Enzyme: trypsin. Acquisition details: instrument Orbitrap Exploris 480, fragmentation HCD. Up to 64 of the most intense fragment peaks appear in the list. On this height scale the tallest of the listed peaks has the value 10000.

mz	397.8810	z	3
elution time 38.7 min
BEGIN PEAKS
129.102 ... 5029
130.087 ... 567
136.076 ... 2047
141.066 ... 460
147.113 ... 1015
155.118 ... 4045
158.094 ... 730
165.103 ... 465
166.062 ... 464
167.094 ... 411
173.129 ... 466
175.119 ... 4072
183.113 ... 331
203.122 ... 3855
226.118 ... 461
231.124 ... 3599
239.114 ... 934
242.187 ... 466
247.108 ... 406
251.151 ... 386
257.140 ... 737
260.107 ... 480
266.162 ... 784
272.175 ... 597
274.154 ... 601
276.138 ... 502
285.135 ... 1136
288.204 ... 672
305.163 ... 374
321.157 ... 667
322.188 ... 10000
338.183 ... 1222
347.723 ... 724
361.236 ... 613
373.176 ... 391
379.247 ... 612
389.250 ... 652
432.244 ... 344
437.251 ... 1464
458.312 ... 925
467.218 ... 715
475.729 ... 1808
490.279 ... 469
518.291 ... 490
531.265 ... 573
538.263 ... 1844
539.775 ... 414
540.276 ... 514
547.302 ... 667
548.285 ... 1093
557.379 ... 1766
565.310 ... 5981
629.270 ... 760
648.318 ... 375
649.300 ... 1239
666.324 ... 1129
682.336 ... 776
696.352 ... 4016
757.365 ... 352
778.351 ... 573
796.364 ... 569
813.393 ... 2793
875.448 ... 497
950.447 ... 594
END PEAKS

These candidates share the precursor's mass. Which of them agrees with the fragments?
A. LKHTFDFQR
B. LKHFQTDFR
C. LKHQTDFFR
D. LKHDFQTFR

Option B.

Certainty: 0.99
Annotation:
y1-NH3: 158.094
y1: 175.119
b2: 242.187
y2-NH3: 305.163
y2: 322.188
b3-H2O: 361.236
b3: 379.247
y7-NH3²⁺: 467.218
y7²⁺: 475.729
y8-NH3²⁺: 531.265
y4: 538.263
y8²⁺: 539.775
y8²⁺ 13C: 540.276
y5-H2O: 648.318
y5-NH3: 649.300
y5: 666.324
y6-NH3: 796.364
y6: 813.393
y7: 950.447